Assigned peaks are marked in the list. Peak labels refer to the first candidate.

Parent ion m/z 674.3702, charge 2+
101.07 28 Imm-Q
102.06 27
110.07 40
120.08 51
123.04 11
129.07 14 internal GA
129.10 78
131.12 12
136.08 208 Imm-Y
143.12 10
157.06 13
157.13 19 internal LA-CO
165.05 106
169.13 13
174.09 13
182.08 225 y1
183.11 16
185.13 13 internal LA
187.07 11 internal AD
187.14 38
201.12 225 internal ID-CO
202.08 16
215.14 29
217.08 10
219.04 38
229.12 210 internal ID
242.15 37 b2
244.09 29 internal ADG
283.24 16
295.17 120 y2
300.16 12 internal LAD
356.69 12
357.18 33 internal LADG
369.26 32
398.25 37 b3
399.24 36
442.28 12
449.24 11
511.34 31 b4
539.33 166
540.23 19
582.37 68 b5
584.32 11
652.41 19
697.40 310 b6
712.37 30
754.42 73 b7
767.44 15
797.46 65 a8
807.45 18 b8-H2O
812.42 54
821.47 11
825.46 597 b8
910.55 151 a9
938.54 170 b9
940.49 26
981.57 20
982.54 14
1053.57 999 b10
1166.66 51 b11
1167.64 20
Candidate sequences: {"LQRLADGAIDLY": "almost certain, 99%"}
Mods: none
Chemical formula: C60H98N16O19
Theoretical neutral mass: 1346.7194 Da
Mass error: +4.8 ppm
Explained intensity: 78%
Backbone bonds with an ion: 10 of 11
Organism: Homo sapiens
Observed mass: 1346.726 Da
Order taken from the database: L1-Q2

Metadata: In terms of species, the sample is from Homo sapiens. Sample details: extract: MHC class I immunoprecipitated peptides. Protease digestion: not performed. The instrument used was orbitrap.